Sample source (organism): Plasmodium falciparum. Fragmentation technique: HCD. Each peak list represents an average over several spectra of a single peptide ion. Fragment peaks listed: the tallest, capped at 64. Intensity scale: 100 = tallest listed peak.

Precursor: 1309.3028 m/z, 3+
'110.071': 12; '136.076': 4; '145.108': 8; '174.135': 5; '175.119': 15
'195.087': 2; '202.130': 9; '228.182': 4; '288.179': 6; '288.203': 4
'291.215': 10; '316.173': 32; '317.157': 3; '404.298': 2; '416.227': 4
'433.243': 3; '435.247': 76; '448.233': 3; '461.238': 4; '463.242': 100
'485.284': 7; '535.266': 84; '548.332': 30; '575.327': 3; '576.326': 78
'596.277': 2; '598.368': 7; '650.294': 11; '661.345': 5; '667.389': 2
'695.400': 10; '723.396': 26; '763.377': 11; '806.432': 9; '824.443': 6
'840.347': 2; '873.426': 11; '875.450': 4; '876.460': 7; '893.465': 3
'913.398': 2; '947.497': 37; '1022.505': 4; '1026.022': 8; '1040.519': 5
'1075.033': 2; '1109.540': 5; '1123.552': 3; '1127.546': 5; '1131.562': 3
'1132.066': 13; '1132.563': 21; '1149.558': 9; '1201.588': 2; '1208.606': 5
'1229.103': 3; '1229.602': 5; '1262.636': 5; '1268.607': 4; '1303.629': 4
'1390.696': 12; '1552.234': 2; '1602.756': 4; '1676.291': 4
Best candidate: (itraq4)-GNFLFTSESVNEGHPDK(itraq4)IC(cam)DQISDAILDSC(cam)LR - secure
Mods: an iTRAQ 4-plex tag on the N-terminus, an iTRAQ 4-plex tag on K17, carbamidomethylation on C19 and carbamidomethylation on C30
Elemental formula: C162[13C]6H265N45[15N]2O57S2
Intensity explained: 92%
Cleavages seen: 22 of 31
Order not fixed by the main ion series: S7-E8, V10-E12, G13-H14, P15-D16, K17-D20, S23-D24
Explained peaks: 175.119 -> y1 +R, 288.203 -> y2 +L, 448.233 -> y3 +C(cam), 535.266 -> y4 +S, 650.294 -> y5 +D, 763.377 -> y6 +L, 876.460 -> y7 +I, 947.497 -> y8 +A, 1149.558 -> y10 +SD, 1262.636 -> y11 +I, 1390.696 -> y12 +Q, 1026.022 -> y16 2+, 1132.066 -> y18 2+ +PD, 1229.103 -> y20 2+ +GH, 202.130 -> b1 +(itraq4)-G, 316.173 -> b2 +N, 463.242 -> b3 +F, 576.326 -> b4 +L, 723.396 -> b5 +F, 824.443 -> b6 +T, 1040.519 -> b8 +SE, 1127.546 -> b9 +S, 1268.607 -> b20 2+, 1123.552 -> y18-NH3 2+, 806.432 -> b6-H2O, 893.465 -> b7-H2O, 1022.505 -> b8-H2O, 1109.540 -> b9-H2O, 1208.606 -> b10-H2O, 174.135 -> a1, 288.179 -> a2, 435.247 -> a3, 548.332 -> a4, 695.400 -> a5, 1303.629 -> p-NH3 3+, 195.087 -> internal GH, 485.284 -> internal PDK(itraq4), 598.368 -> internal PDK(itraq4)I, 661.345 -> internal DK(itraq4)IC(cam), 873.426 -> internal PDK(itraq4)IC(cam)D, 110.071 -> Imm-H, 145.108 -> cleaved tag, 1132.563 -> y18 2+ isotope, 1229.602 -> y20 2+ isotope